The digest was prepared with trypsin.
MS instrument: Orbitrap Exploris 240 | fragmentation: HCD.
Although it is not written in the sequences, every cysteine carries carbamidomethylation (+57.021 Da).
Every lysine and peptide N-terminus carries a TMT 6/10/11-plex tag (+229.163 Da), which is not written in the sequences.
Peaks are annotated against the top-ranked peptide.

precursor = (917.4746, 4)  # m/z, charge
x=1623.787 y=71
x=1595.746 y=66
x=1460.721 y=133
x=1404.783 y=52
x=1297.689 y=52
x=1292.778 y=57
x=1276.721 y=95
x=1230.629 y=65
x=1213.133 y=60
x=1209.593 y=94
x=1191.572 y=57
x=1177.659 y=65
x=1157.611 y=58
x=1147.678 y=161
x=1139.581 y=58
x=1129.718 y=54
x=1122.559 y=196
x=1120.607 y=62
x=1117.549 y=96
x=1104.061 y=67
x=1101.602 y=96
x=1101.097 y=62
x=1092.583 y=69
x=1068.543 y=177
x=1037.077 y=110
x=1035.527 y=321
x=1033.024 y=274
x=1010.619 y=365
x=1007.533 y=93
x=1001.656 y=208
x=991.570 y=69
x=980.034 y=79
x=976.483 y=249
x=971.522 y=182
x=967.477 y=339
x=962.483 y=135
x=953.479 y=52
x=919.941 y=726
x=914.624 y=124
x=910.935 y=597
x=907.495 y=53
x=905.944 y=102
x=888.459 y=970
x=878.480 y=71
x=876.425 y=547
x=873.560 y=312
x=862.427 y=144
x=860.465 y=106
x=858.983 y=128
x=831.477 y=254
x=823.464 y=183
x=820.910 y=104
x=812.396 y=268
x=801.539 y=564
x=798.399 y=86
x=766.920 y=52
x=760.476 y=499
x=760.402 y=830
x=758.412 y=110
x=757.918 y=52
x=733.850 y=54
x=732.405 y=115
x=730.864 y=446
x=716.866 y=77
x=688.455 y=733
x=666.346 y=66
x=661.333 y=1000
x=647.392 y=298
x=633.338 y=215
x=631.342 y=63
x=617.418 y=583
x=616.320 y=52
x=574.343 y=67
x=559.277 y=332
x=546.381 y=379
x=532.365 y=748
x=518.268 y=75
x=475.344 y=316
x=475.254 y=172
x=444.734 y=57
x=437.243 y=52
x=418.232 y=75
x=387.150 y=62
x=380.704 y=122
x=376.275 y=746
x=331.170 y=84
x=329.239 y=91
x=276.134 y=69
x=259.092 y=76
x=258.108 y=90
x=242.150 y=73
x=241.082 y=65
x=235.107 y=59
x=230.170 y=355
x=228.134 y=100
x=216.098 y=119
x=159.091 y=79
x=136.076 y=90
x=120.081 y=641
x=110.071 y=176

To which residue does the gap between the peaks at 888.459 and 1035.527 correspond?
The spacing comes out at 147.068. That corresponds to phenylalanine (F), residue mass 147.068.

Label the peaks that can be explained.
376.275 = y1, 475.344 = y2, 532.365 = y3, 647.392 = y4, 760.476 = y5, 873.560 = y6, 1010.619 = y7, 1147.678 = y8, 574.343 = y8(2+), 1276.721 = y9, 1404.783 = y10, 766.920 = y11(2+), 823.464 = y12(2+), 858.983 = y13(2+), 980.034 = y15(2+), 1101.097 = y17(2+), 418.232 = b2, 475.254 = b3, 661.333 = b4, 760.402 = b5, 888.459 = b6, 1035.527 = b7, 1122.559 = b8, 1209.593 = b9, 1595.746 = b12, 757.918 = y11-18(2+), 758.412 = y11-17(2+), 907.495 = y14-17(2+), 971.522 = y15-17(2+), 1092.583 = y17-17(2+), 1191.572 = b9-18, 633.338 = a4, 732.405 = a5, 860.465 = a6, 1007.533 = a7, 216.098 = int(SQ), 228.134 = int(VQ), 235.107 = int(FS), 241.082 = int(EE-18), 242.150 = int(LQ), 258.108 = int(QE), 259.092 = int(EE), 276.134 = int(QF), 387.150 = int(QEE), 110.071 = imm(H), 120.081 = imm(F), 159.091 = imm(W), 230.170 = whole tag, 1101.602 = y17(2+) iso1

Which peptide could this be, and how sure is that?
GMGWVQFSSQEELQNALQQEHHIIDGVK - very high, 99%
Likely interfering peptide: VWSRDEDITEYQSILAAAVK (3+), giving 546.381 = y3, 617.418 = y4, 688.455 = y5, 801.539 = y6, 914.624 = y7, 1001.656 = y8, 1117.549 = b7, 1129.718 = y9, 1230.629 = b8, 1292.778 = y10, 1460.721 = b10, 1623.787 = b11